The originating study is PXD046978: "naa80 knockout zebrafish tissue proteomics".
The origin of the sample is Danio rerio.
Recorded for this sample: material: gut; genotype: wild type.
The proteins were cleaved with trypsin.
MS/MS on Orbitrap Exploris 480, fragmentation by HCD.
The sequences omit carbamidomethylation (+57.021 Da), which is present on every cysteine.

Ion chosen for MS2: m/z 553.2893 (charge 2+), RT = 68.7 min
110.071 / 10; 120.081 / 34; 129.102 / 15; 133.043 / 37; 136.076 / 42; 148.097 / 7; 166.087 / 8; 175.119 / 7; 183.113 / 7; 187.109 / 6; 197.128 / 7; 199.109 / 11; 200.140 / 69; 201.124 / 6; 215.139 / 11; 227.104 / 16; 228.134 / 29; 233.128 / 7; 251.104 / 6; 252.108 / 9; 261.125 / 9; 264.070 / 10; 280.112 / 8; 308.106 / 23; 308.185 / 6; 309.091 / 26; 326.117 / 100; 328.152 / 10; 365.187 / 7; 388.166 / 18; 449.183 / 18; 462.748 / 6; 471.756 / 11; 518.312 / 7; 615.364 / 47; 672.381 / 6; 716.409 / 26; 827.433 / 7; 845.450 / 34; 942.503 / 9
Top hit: YPETPPFVR
Confidence in the match: confident
Share of listed intensity explained: 36%
Bonds covered: 6 of 8
Protein: Ubiquitin-conjugating enzyme E2 variant 1 (ube2v1, A0A8M1N817)
Measured neutral mass: 1104.564 Da
Stretches of unproven order: P6-V8
Fragment ions:
120.08  F immonium
136.08  Y immonium
175.12  y1
233.13  a2
261.13  b2
308.19  y5(2+)
328.15  internal PET
462.75  y8-H2O(2+)
471.76  y8(2+)
518.31  y4
615.36  y5
716.41  y6
827.43  y7-H2O
845.45  y7
942.50  y8